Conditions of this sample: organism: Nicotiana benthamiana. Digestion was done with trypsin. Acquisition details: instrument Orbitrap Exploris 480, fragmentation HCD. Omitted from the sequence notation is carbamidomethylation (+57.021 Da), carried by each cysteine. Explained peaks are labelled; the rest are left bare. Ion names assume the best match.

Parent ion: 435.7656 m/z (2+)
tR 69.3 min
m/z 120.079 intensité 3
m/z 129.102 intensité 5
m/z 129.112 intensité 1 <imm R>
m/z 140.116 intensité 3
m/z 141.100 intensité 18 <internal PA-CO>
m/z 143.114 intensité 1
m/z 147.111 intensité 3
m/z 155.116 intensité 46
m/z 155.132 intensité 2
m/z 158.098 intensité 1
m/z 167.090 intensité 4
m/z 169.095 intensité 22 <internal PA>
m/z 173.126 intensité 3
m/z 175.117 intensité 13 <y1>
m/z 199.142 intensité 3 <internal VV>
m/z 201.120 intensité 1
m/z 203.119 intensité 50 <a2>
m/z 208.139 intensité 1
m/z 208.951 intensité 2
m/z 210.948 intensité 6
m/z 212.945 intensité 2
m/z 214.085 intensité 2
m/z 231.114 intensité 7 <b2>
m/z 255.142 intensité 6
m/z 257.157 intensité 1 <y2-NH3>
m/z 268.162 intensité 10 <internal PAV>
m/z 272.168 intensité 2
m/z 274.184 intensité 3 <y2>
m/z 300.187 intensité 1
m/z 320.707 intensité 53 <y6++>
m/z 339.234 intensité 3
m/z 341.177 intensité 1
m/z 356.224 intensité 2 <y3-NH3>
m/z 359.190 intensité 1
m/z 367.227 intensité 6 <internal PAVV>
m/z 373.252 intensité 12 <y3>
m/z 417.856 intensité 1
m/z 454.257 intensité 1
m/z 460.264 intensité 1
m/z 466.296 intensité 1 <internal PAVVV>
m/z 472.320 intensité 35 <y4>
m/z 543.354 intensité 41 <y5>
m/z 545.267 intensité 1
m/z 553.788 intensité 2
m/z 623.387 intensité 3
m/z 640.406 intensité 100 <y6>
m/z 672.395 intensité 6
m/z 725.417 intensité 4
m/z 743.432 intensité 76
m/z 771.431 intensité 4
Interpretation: VMPAVVVR - very strong, 99%
Mods: none
Chemical formula: C39H71N11O9S
Mass error: +1.1 ppm
Matched intensity: 65%
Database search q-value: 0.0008
Order taken from the database: V1-M2